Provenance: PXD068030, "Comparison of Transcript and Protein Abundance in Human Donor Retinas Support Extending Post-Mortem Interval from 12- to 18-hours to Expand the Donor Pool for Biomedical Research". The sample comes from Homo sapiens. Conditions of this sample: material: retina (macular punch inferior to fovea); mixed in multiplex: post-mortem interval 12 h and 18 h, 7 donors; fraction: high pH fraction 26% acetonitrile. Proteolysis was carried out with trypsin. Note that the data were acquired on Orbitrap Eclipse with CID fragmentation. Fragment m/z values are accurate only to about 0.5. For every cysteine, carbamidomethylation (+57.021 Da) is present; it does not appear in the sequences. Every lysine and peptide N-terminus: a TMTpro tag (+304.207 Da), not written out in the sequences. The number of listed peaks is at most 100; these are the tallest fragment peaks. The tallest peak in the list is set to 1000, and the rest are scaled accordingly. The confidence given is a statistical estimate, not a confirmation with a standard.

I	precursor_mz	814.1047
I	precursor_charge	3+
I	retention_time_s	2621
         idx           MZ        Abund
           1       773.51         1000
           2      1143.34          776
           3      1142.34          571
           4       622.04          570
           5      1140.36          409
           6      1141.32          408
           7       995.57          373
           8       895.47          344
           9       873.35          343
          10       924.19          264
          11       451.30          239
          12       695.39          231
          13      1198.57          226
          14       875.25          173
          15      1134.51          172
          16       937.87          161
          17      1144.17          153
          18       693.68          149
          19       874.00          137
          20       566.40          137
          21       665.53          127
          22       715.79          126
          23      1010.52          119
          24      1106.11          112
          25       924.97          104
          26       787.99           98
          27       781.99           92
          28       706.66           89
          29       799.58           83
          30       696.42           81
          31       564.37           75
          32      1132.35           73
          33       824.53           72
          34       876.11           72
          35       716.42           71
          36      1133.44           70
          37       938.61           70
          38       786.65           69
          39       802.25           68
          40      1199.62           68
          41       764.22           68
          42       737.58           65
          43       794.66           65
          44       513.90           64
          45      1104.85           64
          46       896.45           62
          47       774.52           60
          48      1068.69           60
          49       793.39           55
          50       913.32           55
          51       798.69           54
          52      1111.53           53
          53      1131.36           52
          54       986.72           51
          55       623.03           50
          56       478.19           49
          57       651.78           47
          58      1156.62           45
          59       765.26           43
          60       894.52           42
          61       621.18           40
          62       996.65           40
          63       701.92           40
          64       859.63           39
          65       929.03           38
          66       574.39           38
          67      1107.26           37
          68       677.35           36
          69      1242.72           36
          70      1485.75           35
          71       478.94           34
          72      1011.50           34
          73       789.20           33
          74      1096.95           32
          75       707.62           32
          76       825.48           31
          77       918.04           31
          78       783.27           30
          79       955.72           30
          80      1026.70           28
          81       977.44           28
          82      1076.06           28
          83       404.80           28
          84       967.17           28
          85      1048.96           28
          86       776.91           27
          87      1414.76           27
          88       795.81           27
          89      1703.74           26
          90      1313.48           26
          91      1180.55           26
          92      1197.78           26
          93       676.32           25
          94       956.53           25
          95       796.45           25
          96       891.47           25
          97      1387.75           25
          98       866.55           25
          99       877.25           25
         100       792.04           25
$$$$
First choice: KAFATDSTDAEEDK
Certainty: 99%
Mods: only the fixed ones | Molecular formula: C87[13C]21H173N19[15N]6O37 | Mass error: -1.2 ppm | Intensity explained: 44% | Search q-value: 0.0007 | Protein: S-arrestin (SAG, P10523) | Protein positions: 154-167 | Taxon: Homo sapiens
Peak annotations: 404.80 b2 2+; 451.30 y1; 564.37 b5 2+; 566.40 y2; 622.04 b6 2+; 665.53 b7 2+; 677.35 y3-H2O; 695.39 y3; 696.42 y3 M+1; 715.79 b8 2+; 737.58 b1; 773.51 b9 2+; 824.53 y4; 825.48 y4 M+1; 873.35 b11 2+; 895.47 y5; 896.45 y5 M+1; 937.87 b12 2+; 955.72 b3; 995.57 b13 2+; 1010.52 y6; 1011.50 y6 M+1; 1026.70 b4; 1111.53 y7; 1180.55 y8-H2O; 1198.57 y8; 1199.62 y8 M+1; 1242.72 b6; 1414.76 y10; 1485.75 y11; 1703.74 y13